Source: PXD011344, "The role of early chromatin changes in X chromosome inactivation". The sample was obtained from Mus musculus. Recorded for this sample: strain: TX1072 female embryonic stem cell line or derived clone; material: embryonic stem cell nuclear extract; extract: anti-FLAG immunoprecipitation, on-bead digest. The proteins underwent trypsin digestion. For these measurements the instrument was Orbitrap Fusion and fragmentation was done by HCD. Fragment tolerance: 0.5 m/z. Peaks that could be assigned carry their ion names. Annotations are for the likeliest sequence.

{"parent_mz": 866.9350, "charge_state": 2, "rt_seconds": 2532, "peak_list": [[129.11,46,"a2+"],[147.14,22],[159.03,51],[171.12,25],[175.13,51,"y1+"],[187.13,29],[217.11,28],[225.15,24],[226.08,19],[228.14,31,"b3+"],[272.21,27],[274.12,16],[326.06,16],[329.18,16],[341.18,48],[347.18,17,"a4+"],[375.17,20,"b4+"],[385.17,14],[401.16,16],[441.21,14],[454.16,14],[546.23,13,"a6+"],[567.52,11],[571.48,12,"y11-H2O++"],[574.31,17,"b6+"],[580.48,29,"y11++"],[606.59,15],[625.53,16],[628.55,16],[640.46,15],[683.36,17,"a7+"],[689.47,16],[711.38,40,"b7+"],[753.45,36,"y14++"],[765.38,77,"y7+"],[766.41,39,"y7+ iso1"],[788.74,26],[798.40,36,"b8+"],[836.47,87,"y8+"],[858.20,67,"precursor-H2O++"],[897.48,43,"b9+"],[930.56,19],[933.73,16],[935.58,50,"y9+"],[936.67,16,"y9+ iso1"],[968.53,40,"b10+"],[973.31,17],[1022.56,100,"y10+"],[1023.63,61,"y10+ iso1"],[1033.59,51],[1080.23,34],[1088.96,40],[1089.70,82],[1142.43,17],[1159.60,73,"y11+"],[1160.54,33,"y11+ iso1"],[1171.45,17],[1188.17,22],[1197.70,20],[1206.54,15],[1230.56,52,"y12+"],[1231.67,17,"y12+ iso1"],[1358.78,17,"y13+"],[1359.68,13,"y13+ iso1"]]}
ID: GVAFQAHSVAPGSFMAR, 0.99
Precursor mass error: +2.3 ppm | Share of listed intensity explained: 58% | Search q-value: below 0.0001 | Protein match: GAS2-like protein 1 (Gas2l1, Q8JZP9) | Residues: 84-100 | Species: Mus musculus | Measured neutral mass: 1731.855 Da | Residues the ladder does not order: G1-A3, P11-A16